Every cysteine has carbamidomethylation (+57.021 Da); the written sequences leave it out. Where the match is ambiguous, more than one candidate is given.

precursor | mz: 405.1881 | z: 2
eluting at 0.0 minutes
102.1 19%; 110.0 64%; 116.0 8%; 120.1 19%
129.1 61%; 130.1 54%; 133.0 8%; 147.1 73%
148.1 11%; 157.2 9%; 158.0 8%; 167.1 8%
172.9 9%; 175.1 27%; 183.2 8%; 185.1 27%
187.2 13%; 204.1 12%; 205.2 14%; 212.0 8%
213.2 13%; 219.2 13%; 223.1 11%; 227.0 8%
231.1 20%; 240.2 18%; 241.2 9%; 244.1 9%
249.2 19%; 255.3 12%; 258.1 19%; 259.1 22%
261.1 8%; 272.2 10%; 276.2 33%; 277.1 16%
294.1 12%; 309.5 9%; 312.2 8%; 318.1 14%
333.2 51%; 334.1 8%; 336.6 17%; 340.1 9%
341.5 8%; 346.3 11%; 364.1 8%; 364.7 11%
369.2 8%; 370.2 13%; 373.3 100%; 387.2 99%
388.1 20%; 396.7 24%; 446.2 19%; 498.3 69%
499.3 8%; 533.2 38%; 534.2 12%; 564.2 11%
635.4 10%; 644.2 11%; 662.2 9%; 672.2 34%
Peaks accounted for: 147.1 -> y1 | 276.2 -> y2 | 333.2 -> y3 | 446.2 -> y4 | 533.2 -> y5 | 662.2 -> y6 | 277.1 -> b2 | 364.1 -> b3 | 129.1 -> y1-H2O | 120.1 -> a1 | 249.2 -> a2 | 258.1 -> y2-H2O or y5-H2O^2 | 259.1 -> b2-H2O or y2-NH3
Putative peptide: M[Oxidation]ESLGEK [99%]
Modified residues: oxidation on M1; Bonds covered: 6 of 6; From protein: Isoform 3 of Glutaminase kidney isoform, mitochondrial (GLS, O94925-3); Protein positions: 591-597; Measured neutral mass: 808.362 Da; Order not shown by the fragments: none

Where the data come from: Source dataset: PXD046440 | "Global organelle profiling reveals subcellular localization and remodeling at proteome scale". The study's record names Homo sapiens and Human coronavirus OC43. Conditions of this sample: strain: HEK293; material: cells. The digest was prepared with trypsin. Instrument used: Orbitrap Fusion Lumos. Fragmentation used: HCD. Fragment tolerance: 0.5 m/z.